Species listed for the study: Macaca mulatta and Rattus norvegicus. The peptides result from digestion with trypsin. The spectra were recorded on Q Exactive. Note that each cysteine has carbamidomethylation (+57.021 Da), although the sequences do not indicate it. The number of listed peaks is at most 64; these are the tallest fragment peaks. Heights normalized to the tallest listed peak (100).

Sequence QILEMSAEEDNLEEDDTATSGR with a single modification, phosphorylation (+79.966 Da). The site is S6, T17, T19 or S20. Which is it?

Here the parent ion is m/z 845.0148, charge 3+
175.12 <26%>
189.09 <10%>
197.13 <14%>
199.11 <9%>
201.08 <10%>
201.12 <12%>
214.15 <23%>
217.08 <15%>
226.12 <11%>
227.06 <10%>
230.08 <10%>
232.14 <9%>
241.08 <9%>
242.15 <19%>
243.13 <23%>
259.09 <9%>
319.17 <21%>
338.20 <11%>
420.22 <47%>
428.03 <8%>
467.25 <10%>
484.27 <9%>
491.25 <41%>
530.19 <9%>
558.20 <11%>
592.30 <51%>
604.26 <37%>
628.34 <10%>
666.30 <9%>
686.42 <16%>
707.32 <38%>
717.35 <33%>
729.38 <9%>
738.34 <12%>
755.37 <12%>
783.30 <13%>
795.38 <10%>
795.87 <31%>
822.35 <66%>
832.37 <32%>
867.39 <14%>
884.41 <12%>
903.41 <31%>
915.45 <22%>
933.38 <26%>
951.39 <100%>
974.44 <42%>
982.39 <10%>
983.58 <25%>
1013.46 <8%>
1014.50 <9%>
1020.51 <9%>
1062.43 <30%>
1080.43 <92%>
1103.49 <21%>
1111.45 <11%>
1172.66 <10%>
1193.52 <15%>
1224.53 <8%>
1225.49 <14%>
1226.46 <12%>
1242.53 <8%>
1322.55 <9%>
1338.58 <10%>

The assignment to S6 agrees with y_8 at 822.35, y_9 at 951.39 and y_10 at 1080.43, while the assignment to T17 does not. There is a fit between y_8 at 822.35, y_9 at 951.39 and y_10 at 1080.43 and S6, and none between y_8 at 822.35, y_9 at 951.39 and y_10 at 1080.43 and T19. Agreement with y_8 at 822.35, y_9 at 951.39 and y_10 at 1080.43 is found for S6 but not for S20. Site: S6. Peptide: QILEMS(ph)AEEDNLEEDDTATSGR.

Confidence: 0.99
Interpreted peaks: 951.39 (y_9); 1080.43 (y_10); 822.35 (y_8); 592.30 (y_6); 420.22 (y_4); 491.25 (y_5); 707.32 (y_7); 1062.43 (y_10-H2O); 933.38 (y_9-H2O); 175.12 (y_1); 214.15 (a_2); 243.13 (internal LE); 319.17 (y_3); 242.15 (b_2); 217.08 (internal DT); 1193.52 (y_11); 1226.46 (b_10); 884.41 (b_8-H3PO4); 755.37 (b_7-H3PO4); 338.20 (b_3-NH3); 467.25 (b_4-NH3); 982.39 (b_8); 201.08 (internal AE); 230.08 (internal DN); 189.09 (internal TS); 232.14 (y_2); 241.08 (internal EE-H2O); 259.09 (internal EE); 484.27 (b_4); 1242.53 (b_11-H3PO4); 1013.46 (b_9-H3PO4)